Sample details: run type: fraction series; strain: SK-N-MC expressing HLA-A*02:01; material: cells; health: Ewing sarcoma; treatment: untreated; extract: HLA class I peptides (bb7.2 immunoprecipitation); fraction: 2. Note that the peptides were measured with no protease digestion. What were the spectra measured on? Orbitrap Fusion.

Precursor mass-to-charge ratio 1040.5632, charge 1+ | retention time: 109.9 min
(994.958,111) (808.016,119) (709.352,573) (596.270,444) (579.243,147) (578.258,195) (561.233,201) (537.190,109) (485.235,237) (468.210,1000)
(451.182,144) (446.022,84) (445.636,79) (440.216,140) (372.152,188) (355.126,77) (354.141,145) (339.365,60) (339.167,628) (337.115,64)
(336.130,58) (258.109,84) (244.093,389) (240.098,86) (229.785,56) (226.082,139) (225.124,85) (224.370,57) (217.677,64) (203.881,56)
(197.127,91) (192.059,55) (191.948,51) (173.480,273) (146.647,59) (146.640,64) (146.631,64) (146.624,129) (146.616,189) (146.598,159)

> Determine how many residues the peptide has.
A total of 9 residues.

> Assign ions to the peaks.
b2 +[-17.0265]-QL at 225.124 | b3 +N at 339.167 | b4 +E at 468.210 | b5 +Q at 596.270 | b6 +L at 709.352 | b4-NH3 at 451.182 | b5-H2O at 578.258 | b5-NH3 at 579.243 | a2 at 197.127 | a4 at 440.216 | internal NE-H2O at 226.082 | internal EQ-H2O at 240.098 | internal NE at 244.093 | internal EQ at 258.109 | internal NEQ-H2O at 354.141 | internal NEQ at 372.152 | internal LNEQ at 485.235

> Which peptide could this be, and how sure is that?
[-17.0265]-QLNEQLVTL, near certain

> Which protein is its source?
WD repeat-containing protein 36 (WDR36, Q8NI36), residues 690 to 698.